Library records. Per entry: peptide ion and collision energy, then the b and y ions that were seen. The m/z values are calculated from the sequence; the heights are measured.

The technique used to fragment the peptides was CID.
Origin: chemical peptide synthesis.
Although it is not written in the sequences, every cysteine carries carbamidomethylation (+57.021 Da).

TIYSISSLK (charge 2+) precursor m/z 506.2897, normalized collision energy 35
[147.113,1] = y1;
[215.139,75] = b2;
[260.197,1] = y2;
[274.176,1] = y5++;
[347.229,7] = y3;
[378.202,10] = b3;
[399.224,10] = y7++;
[434.261,13] = y4;
[455.766,2] = y8++;
[465.234,3] = b4;
[547.345,8] = y5;
[578.318,2] = b5;
[634.377,31] = y6;
[665.350,3] = b6;
[752.383,1] = b7;
[797.440,100] = y7;
[865.467,1] = b8;
[910.524,1] = y8

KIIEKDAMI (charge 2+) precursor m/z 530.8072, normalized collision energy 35
[242.186,19] = b2;
[263.142,12] = y2;
[289.154,1] = y5++;
[334.180,4] = y3;
[355.270,19] = b3;
[364.221,4] = b6++;
[410.218,2] = y7++;
[449.206,7] = y4;
[465.260,86] = b8++;
[466.760,10] = y8++;
[484.313,35] = b4;
[577.301,18] = y5;
[612.408,14] = b5;
[706.344,31] = y6;
[727.435,12] = b6;
[798.472,13] = b7;
[819.428,100] = y7;
[929.512,23] = b8;
[932.512,74] = y8

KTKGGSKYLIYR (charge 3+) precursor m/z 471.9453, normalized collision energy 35
[175.119,7] = y1;
[208.137,1] = b4++;
[226.137,1] = y3++;
[230.150,6] = b2;
[236.648,1] = b5++;
[280.164,1] = b6++;
[282.679,2] = y4++;
[338.182,24] = y2;
[344.211,17] = b7++;
[358.245,5] = b3;
[364.211,14] = y5++;
[415.266,3] = b4;
[425.743,18] = b8++;
[428.258,8] = y6++;
[451.266,81] = y3;
[471.774,1] = y7++;
[472.288,1] = b5;
[482.285,11] = b9++;
[500.285,1] = y8++;
[528.795,35] = y9++;
[538.827,7] = b10++;
[559.320,34] = b6;
[564.350,73] = y4;
[592.843,30] = y10++;
[620.358,5] = b11++;
[643.367,100] = y11++;
[687.415,18] = b7;
[727.414,53] = y5;
[850.478,1] = b8;
[855.509,1] = y6;
[942.541,1] = y7;
[963.562,1] = b9;
[999.562,1] = y8;
[1056.584,4] = y9;
[1076.646,1] = b10

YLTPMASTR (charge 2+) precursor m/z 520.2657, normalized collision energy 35
[175.119,2] = y1;
[277.155,45] = b2;
[283.142,1] = y5++;
[331.668,4] = y6++;
[363.199,3] = y3;
[378.202,66] = b3;
[382.192,32] = y7++;
[434.236,27] = y4;
[438.734,1] = y8++;
[475.255,2] = b4;
[565.276,2] = y5;
[606.296,2] = b5;
[662.329,100] = y6;
[677.333,2] = b6;
[763.377,84] = y7;
[764.365,28] = b7;
[865.412,2] = b8;
[876.461,1] = y8

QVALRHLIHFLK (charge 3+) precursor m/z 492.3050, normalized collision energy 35
[147.113,5] = y1;
[204.136,1] = y3++;
[228.134,6] = b2;
[260.197,3] = y2;
[284.682,1] = b5++;
[299.171,2] = b3;
[329.208,2] = y5++;
[353.211,3] = b6++;
[385.750,10] = y6++;
[407.265,9] = y3;
[409.753,7] = b7++;
[412.255,3] = b4;
[466.295,10] = b8++;
[532.330,5] = y8++;
[544.324,10] = y4;
[568.357,3] = b5;
[588.872,14] = y9++;
[608.359,15] = b10++;
[624.390,100] = y10++;
[657.408,63] = y5;
[664.901,53] = b11++;
[673.925,18] = y11++;
[705.415,3] = b6;
[770.492,3] = y6;
[818.500,1] = b7;
[907.551,1] = y7;
[931.584,1] = b8;
[1068.642,1] = b9

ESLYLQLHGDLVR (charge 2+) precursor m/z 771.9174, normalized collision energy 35
[274.187,1] = y2;
[330.166,6] = b3;
[348.693,3] = y6++;
[387.271,24] = y3;
[405.235,4] = y7++;
[469.264,9] = y8++;
[492.761,2] = b8++;
[493.229,10] = b4;
[502.298,14] = y4;
[521.272,6] = b9++;
[525.806,15] = y9++;
[559.320,67] = y5;
[578.785,13] = b10++;
[606.313,7] = b5;
[607.338,30] = y10++;
[635.327,5] = b11++;
[663.880,22] = y11++;
[696.379,100] = y6;
[707.396,28] = y12++;
[734.372,19] = b6;
[809.463,56] = y7;
[847.456,13] = b7;
[937.521,73] = y8;
[984.515,37] = b8;
[1041.536,10] = b9;
[1050.605,49] = y9;
[1156.563,21] = b10;
[1213.669,14] = y10;
[1269.647,6] = b11;
[1326.753,1] = y11;
[1368.716,19] = b12;
[1413.785,1] = y12

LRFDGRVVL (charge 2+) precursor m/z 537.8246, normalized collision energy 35
[231.170,2] = y2;
[266.648,1] = b4++;
[270.192,7] = b2;
[272.184,1] = y5++;
[295.158,1] = b5++;
[330.239,1] = y3;
[373.209,24] = b6++;
[403.232,1] = y7++;
[417.261,2] = b3;
[422.743,10] = b7++;
[472.277,17] = b8++;
[481.283,100] = y8++;
[486.340,1] = y4;
[532.288,22] = b4;
[543.361,42] = y5;
[589.309,2] = b5;
[658.388,5] = y6;
[745.410,1] = b6;
[805.457,19] = y7;
[844.479,1] = b7;
[943.547,1] = b8;
[961.558,1] = y8

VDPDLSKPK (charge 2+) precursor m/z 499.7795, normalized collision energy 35
[147.113,1] = y1;
[215.103,3] = b2;
[230.150,1] = y4++;
[244.166,1] = y2;
[286.692,1] = y5++;
[312.155,1] = b3;
[344.205,1] = y6++;
[372.261,1] = y3;
[378.200,1] = b7++;
[392.732,100] = y7++;
[427.182,1] = b4;
[450.245,7] = y8++;
[459.293,3] = y4;
[540.266,1] = b5;
[572.377,4] = y5;
[627.298,1] = b6;
[687.404,2] = y6;
[755.393,1] = b7;
[784.456,15] = y7;
[852.446,1] = b8;
[899.483,1] = y8

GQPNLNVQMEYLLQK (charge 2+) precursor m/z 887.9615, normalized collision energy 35
[275.171,1] = y2;
[283.140,1] = b3;
[388.255,2] = y3;
[397.183,1] = b4;
[501.340,2] = y4;
[510.267,2] = b5;
[576.310,1] = y9++;
[624.310,2] = b6;
[633.332,1] = y10++;
[664.403,4] = y5;
[723.378,4] = b7;
[793.445,2] = y6;
[795.421,100] = y13++;
[851.437,3] = b8;
[859.451,2] = y14++;
[924.486,3] = y7;
[982.477,1] = b9;
[1052.544,7] = y8;
[1111.520,1] = b10;
[1151.613,3] = y9;
[1265.656,6] = y10;
[1274.583,2] = b11;
[1378.740,1] = y11;
[1387.667,2] = b12;
[1492.783,1] = y12;
[1500.752,2] = b13;
[1589.836,3] = y13;
[1628.810,1] = b14

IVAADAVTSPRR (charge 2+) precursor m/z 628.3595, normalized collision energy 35
[175.119,1] = y1;
[213.160,6] = b2;
[284.197,5] = b3;
[331.220,1] = y2;
[355.234,2] = b4;
[358.214,2] = y6++;
[393.733,100] = y7++;
[428.273,9] = y3;
[451.246,5] = y8++;
[470.261,6] = b5;
[486.765,3] = y9++;
[515.305,6] = y4;
[522.283,18] = y10++;
[541.298,7] = b6;
[541.304,7] = b11++;
[571.817,10] = y11++;
[616.353,14] = y5;
[640.366,4] = b7;
[715.421,5] = y6;
[741.414,1] = b8;
[786.458,15] = y7;
[828.446,1] = b9;
[901.485,5] = y8;
[925.499,1] = b10;
[972.522,2] = y9;
[1043.559,5] = y10;
[1081.600,12] = b11;
[1142.628,1] = y11

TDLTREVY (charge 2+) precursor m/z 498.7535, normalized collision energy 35
[182.081,44] = y1;
[217.082,19] = b2;
[281.150,14] = y2;
[294.161,1] = b5++;
[330.166,9] = b3;
[334.174,1] = y5++;
[358.682,5] = b6++;
[390.716,15] = y6++;
[408.217,28] = b7++;
[410.192,2] = y3;
[431.214,4] = b4;
[566.293,12] = y4;
[587.315,5] = b5;
[667.341,33] = y5;
[716.357,27] = b6;
[780.425,45] = y6;
[815.426,100] = b7;
[895.452,2] = y7

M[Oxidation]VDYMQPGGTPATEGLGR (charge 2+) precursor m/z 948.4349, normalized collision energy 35
[345.224,1] = y3;
[362.138,4] = b3;
[402.246,4] = y4;
[451.241,1] = y9++;
[508.262,1] = y11++;
[525.201,7] = b4;
[531.289,2] = y5;
[632.336,4] = y6;
[656.242,15] = b5;
[686.338,1] = y14++;
[703.373,2] = y7;
[784.300,42] = b6;
[800.426,29] = y8;
[825.383,3] = y16++;
[881.353,2] = b7;
[901.474,4] = y9;
[938.375,1] = b8;
[958.495,4] = y10;
[995.396,2] = b9;
[1015.517,3] = y11;
[1096.444,15] = b10;
[1112.569,100] = y12;
[1240.628,14] = y13;
[1264.534,2] = b12;
[1365.581,1] = b13;
[1371.669,5] = y14;
[1494.624,1] = b14;
[1534.732,2] = y15;
[1551.645,1] = b15;
[1649.759,1] = y16;
[1664.729,2] = b16;
[1721.751,1] = b17

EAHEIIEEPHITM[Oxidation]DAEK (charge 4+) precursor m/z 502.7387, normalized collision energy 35
[147.113,1] = y1;
[201.087,1] = b2;
[234.098,1] = b4++;
[276.155,1] = y2;
[305.131,1] = y5++;
[338.146,43] = b3;
[347.182,2] = b6++;
[347.193,2] = y3;
[353.171,1] = y9+++;
[355.655,1] = y6++;
[396.185,1] = y10+++;
[411.703,1] = b7++;
[412.197,1] = y7++;
[433.551,7] = b11+++;
[439.199,12] = y11+++;
[462.219,3] = y4;
[467.188,13] = b4;
[467.233,13] = b12+++;
[476.225,2] = b8++;
[476.894,8] = y12+++;
[480.726,2] = y8++;
[514.589,1] = y13+++;
[516.245,1] = b13+++;
[524.751,1] = b9++;
[529.253,27] = y9++;
[554.587,1] = b14+++;
[557.603,1] = y14+++;
[578.266,1] = b15+++;
[580.273,2] = b5;
[593.774,23] = y10++;
[603.289,1] = y15+++;
[609.255,1] = y5;
[621.281,1] = b16+++;
[626.968,1] = y16+++;
[658.295,100] = y11++;
[693.357,1] = b6;
[700.346,1] = b12++;
[710.303,1] = y6;
[714.837,5] = y12++;
[771.379,1] = y13++;
[822.399,1] = b7;
[823.387,1] = y7;
[831.377,1] = b14++;
[835.901,1] = y14++;
[866.896,1] = b15++;
[931.417,1] = b16++;
[951.442,1] = b8;
[960.445,1] = y8;
[1057.498,1] = y9